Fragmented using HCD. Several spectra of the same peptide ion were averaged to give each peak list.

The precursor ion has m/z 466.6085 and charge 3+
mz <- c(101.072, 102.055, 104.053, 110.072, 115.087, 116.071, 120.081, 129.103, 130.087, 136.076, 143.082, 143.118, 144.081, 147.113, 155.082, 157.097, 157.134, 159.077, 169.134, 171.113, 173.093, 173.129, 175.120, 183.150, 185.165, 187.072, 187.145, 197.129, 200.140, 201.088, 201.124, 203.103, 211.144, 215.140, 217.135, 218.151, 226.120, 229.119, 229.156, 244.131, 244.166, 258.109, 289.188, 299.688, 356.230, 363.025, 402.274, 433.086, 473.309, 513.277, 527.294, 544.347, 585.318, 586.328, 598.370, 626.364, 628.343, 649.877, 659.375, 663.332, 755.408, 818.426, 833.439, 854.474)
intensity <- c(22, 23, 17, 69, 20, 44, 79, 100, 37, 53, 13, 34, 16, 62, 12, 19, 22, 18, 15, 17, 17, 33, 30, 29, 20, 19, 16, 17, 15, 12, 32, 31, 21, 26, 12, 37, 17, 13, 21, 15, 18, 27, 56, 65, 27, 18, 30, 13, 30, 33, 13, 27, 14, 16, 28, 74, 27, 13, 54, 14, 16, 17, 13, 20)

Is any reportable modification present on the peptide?
Negative.

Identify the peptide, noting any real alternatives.
1) VQRELLDAAIAAK	high, 99%

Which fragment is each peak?
  101.072 imm(Q)
  102.055 imm(E)
  129.103 y1-H2O
  130.087 y1-NH3
  147.113 y1
  200.140 a2
  201.124 y2-NH3
  218.151 y2
  258.109 internal DAA
  289.188 y3
  402.274 y4
  473.309 y5
  513.277 b4
  527.294 internal QREL
  544.347 y6
  598.370 a5
  626.364 b5
  649.877 y12++
  659.375 y7
  854.474 b7

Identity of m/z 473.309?
Peak m/z 473.309 -> y5: the last 5 residues (AIAAK), charge 1+.

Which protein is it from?
Chaperone protein HscA (hscA, P0A6Z1), residues 263 to 275.

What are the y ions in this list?
y1, y2, y3, y4, y5, y6, y7 and y12.